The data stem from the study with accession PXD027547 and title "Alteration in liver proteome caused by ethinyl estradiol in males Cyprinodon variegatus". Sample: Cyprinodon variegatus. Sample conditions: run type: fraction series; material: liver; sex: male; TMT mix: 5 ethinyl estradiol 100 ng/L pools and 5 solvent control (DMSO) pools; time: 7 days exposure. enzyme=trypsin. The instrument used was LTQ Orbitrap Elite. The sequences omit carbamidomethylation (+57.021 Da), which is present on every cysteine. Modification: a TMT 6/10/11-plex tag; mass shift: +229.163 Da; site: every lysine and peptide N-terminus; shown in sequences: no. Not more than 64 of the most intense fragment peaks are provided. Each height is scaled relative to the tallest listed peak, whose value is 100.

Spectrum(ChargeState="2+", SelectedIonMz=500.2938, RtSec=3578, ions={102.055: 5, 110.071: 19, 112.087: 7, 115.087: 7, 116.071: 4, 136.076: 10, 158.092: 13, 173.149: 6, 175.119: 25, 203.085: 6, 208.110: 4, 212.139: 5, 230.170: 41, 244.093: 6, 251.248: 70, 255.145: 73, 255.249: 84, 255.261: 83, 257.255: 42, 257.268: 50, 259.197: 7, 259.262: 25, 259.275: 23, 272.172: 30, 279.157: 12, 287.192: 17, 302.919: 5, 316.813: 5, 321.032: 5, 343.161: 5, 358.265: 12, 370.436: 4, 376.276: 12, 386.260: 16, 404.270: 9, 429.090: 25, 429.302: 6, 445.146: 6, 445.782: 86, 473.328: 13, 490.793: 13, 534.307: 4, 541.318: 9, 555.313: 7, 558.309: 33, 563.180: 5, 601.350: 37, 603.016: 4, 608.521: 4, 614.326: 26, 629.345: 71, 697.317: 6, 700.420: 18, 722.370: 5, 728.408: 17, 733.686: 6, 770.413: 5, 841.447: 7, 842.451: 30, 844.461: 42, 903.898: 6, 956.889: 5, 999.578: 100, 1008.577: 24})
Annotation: y1 = 175.119 | y2 = 272.172 | y6 = 614.326 | b1 = 287.192 | b2 = 386.260 | b4 = 558.309 | b5 = 629.345 | b6 = 728.408 | y1-17 = 158.092 | y2-17 = 255.145 | a1 = 259.197 | a2 = 358.265 | a5 = 601.350 | a6 = 700.420 | precursor = 999.578 | internal N(deam)GA = 244.093 | internal VN(deam)GA = 343.161 | Imm-R-17 = 112.087 | tag ion = 230.170
Candidate: GVN(deam)GAVPR (prob. 90%)
Mods: deamidation on N3 | Formula: C40[13C]4H75N12[15N]O13 | Monoisotopic mass: 998.5712 Da | Cleavages seen: 6 of 7 | From protein: Solute carrier family 25 member 34 (A0A3Q2DYD2) | Location: 205-212 | Species: Cyprinodon variegatus | Stretches of unproven order: N3-G4